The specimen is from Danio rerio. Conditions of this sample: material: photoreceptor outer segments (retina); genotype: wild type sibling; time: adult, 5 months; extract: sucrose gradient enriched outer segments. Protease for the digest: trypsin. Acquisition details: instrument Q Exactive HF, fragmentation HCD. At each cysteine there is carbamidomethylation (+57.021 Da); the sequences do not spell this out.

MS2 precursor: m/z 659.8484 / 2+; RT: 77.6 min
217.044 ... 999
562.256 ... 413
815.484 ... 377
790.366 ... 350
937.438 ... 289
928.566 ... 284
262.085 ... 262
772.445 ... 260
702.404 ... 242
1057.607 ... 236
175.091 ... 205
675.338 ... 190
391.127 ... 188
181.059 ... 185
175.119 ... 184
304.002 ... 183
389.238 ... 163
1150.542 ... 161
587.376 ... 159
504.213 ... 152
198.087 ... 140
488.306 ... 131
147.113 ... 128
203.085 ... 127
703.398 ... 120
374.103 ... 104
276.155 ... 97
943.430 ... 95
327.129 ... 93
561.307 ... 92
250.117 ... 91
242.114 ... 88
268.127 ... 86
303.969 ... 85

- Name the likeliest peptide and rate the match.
  1. NM(ox)ELLDVVIEK 0.99

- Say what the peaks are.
  147.11,y1
276.16,y2
389.24,y3
488.31,y4
587.38,y5
702.40,y6
815.48,y7
928.57,y8
1057.61,y9
262.09,b2
391.13,b3
504.21,b4
198.09,b2-CH4SO
327.13,b3-CH4SO
374.10,b3-NH3
Looks chimeric with: GTGGVDTAAVGGVFDISNADR (3+), giving y1 175.12, y5 562.26, y6 675.34, y7 790.37, y8 937.44, y11 1150.54